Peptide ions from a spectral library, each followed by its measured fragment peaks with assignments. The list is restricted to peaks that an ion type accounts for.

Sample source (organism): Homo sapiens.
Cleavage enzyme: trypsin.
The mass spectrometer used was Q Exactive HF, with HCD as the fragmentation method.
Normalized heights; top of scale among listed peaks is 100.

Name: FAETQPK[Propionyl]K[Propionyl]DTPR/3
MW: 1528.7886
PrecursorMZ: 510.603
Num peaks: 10
120.081 100 immonium F
175.119 44 y1+
191.118 33 a2+
219.113 18 b2+
373.221 27 y3+
477.274 59 y7++
488.247 38 y4+
672.375 46 y5+
856.487 20 y6+
953.542 38 y7+
P(correct): 90%